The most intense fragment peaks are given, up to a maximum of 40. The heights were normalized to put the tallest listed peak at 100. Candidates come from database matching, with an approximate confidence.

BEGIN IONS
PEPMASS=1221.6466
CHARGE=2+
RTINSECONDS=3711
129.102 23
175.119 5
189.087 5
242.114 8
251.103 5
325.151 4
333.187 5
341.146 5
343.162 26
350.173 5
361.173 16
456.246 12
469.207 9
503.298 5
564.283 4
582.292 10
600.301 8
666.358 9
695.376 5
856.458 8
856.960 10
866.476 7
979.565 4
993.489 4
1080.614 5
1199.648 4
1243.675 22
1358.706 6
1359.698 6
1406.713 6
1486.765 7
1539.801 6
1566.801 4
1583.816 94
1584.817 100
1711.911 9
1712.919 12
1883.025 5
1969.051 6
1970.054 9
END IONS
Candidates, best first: {"STATISGLKPGADYTITVYAVTGR": "very strong"}
PTMs: none; Chemical formula: C108H176N28O36; Calculated monoisotopic mass: 2441.2802 Da; Share of listed intensity explained: 82%; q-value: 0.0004; Source protein: Fibronectin (FN1, A0A6J2CJR6); Position in protein: 1593-1616; Measured neutral mass: 2441.279 Da
Ion assignments:
mz,ion
175.119,y1
189.087,b2
242.114,b3-H2O
333.187,y3
341.146,int PGAD
343.162,b4-H2O
361.173,b4
456.246,b5-H2O
503.298,y5
600.301,b7-H2O
666.358,y6
856.458,y16++
856.960,y16++ 13C
866.476,y8
979.565,y9
1080.614,y10
1199.648,b13
1243.675,y11
1358.706,y12
1486.765,y14
1566.801,y15-NH3
1583.816,y15
1584.817,y15 13C
1711.911,y16
1712.919,y16 13C
1969.051,y19
1970.054,y19 13C

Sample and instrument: The sample material stems from Zalophus californianus. Protease: trypsin. Acquired on Orbitrap Fusion Lumos.